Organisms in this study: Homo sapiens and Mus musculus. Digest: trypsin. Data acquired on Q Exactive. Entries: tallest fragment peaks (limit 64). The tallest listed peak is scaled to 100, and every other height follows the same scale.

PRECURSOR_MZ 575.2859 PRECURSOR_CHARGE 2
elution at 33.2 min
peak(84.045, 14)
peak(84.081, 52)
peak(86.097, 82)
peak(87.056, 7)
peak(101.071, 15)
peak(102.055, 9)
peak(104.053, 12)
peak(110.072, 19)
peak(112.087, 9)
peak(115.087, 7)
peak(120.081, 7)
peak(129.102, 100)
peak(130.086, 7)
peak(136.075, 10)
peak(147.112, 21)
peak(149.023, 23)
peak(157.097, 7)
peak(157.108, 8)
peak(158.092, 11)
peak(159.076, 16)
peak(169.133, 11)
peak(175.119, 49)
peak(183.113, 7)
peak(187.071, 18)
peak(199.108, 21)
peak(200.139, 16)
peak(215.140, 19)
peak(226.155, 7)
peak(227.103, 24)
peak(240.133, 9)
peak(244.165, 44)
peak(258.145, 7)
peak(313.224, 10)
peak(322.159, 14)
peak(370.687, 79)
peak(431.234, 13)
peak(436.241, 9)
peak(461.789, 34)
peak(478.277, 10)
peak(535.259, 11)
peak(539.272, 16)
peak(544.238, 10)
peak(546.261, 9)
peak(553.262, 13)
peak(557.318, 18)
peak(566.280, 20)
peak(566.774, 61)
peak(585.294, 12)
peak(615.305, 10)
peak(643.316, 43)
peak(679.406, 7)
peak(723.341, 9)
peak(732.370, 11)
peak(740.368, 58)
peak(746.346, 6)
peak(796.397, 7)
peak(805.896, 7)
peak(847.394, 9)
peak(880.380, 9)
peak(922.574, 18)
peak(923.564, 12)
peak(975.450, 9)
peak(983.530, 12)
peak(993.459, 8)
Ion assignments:
ion	m/z
imm. E-H2O	84.045
imm. L/I	86.097
imm. Q	101.071
imm. E	102.055
imm. M	104.053
imm. R-NH3	112.087
y1-H2O+	157.108
y1-NH3+	158.092
y1+	175.119
y4+	535.259
precursor-H2O++	566.280
precursor-NH3++	566.774
b5+	615.305
b6+	746.346
b7+	847.394
y7+	880.380
b8+	975.450
y8+	993.459
Best hit: RLSEEMTQR
How sure: confident
Lower-ranked matches: none found
Modified residues: none
Chemical formula: C45H80N16O17S
Calculated monoisotopic mass: 1148.5608 Da
Share of listed intensity explained: 28%
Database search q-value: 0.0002
Another precursor seems to contribute: AKIQDKEGIPPDQQR, charge 3, m/z 574.98; its peaks: b2+ 200.139, b3+ 313.224, y3+ 431.234, y4+ 546.261, y5+ 643.316, y6+ 740.368